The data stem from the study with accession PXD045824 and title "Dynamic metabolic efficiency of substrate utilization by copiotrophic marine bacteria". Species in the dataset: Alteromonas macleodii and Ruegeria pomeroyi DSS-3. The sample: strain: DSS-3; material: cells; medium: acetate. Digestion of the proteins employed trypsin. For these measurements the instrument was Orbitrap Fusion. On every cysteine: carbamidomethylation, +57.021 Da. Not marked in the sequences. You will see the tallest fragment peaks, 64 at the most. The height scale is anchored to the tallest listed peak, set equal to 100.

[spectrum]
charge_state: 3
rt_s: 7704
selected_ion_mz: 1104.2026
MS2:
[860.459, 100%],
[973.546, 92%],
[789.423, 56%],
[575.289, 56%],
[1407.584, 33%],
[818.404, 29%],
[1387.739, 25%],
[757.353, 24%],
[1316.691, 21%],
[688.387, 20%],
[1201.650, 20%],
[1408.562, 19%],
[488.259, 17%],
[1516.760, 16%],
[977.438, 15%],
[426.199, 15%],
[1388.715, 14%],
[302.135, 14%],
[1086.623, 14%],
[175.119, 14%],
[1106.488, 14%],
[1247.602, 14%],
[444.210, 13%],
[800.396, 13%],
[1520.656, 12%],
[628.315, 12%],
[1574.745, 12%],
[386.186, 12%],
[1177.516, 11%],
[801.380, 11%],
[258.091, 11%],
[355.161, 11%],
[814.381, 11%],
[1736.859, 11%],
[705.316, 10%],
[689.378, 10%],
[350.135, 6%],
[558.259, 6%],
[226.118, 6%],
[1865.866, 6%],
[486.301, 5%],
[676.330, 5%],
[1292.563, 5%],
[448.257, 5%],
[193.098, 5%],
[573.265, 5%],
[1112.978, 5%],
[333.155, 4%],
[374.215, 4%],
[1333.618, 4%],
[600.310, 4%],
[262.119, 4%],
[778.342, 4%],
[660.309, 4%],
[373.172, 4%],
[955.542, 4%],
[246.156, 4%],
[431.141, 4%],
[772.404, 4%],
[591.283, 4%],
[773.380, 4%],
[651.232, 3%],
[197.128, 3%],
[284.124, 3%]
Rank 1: AATEAFNIPCKELEGYEADDIIATLSNQAR
Est. probability: 0.99
Modifications: only the fixed ones | Chemical formula: C142H224N38O51S | Theoretical neutral mass: 3309.5823 Da | Mass error: +1.1 ppm | Explained intensity: 78% | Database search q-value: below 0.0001 | Protein's organism: Ruegeria pomeroyi | Neutral mass: 3309.586 Da | Residues the ladder does not order: A1-E4, P9-L13, G15-Y16
Fragment matches: y_1 (175.119), y_2 (246.156), y_3 (374.215), y_4 (488.259), y_5 (575.289), y_6 (688.387), y_7 (789.423), y_8 (860.459), y_9 (973.546), y_10 (1086.623), y_11 (1201.650), y_12 (1316.691), y_13 (1387.739), y_14 (1516.760), y_16 (1736.859), y_17 (1865.866), b_4 (373.172), b_5 (444.210), b_6 (591.283), b_7 (705.316), b_8 (818.404), b_14 (1574.745), b_20²⁺ (1112.978), y_5-NH3 (558.259), y_7-NH3 (772.404), y_9-H2O (955.542), b_3-H2O (226.118), b_4-H2O (355.161), b_5-H2O (426.199), b_6-H2O (573.265), b_8-H2O (800.396), b_8-NH3 (801.380), internal PC (258.091), internal FN (262.119), internal ATE-H2O (284.124), internal ATE (302.135), internal AFN (333.155), internal EGY (350.135), internal PCK (386.186), internal EADD (431.141), internal PCKEL (628.315), internal PCKELE (757.353)